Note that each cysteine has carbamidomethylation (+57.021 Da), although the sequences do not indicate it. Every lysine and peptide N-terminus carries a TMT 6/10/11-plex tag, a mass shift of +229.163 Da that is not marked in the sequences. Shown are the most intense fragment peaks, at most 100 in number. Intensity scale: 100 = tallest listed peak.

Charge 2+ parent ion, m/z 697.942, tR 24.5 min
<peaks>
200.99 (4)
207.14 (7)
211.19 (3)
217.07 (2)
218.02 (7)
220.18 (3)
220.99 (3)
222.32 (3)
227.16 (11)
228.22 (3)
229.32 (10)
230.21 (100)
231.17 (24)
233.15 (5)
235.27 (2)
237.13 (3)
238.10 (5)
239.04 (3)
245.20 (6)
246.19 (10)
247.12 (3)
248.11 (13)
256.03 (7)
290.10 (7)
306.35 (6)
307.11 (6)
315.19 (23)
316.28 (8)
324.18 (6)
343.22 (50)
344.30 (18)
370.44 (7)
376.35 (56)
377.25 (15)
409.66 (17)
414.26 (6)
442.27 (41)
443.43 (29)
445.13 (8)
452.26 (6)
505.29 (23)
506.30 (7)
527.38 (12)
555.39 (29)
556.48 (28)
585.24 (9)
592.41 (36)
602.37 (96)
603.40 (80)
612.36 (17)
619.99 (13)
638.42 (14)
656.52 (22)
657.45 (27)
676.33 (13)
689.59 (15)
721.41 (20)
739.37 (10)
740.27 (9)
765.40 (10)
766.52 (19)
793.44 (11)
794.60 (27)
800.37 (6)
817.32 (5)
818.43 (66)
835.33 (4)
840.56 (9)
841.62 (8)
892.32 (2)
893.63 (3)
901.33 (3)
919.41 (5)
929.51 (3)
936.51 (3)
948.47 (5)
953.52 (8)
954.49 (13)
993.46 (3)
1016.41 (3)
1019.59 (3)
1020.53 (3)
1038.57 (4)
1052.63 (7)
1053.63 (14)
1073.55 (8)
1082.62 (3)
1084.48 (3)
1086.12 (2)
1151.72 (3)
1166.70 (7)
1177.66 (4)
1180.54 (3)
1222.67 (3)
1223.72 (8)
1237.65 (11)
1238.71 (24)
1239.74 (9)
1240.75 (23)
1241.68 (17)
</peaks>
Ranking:
  LVLTHPEK (very high, 99%)
Theoretical neutral mass: 1393.8699 Da | Matched intensity: 34% | Cleavages seen: 7 of 7 | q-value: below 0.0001 | Protein: Protein disulfide-isomerase A4 (Pdia4, P08003) | Position in protein: 348-355 | Organism: Mus musculus | Precursor neutral mass: 1393.869 Da | Residues whose order the peaks leave open: none
Labelled peaks: 376.35 y1, 505.29 y2, 602.37 y3, 739.37 y4, 840.56 y5, 953.52 y6, 1052.63 y7, 343.22 b1, 442.27 b2, 555.39 b3, 656.52 b4, 793.44 b5, 1019.59 b7, 585.24 y3-NH3, 721.41 y4-H2O, 936.51 y6-NH3, 638.42 b4-H2O, 315.19 a1, 414.26 a2, 527.38 a3, 377.25 y1 M+1, 506.30 y2 M+1

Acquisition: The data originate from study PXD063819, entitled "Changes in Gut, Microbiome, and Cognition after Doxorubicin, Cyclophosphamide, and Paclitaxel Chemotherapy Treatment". Taxonomy: Mus musculus. The proteins had been digested by trypsin. The instrument used was Orbitrap Eclipse. Fragment tolerance: 0.5 m/z.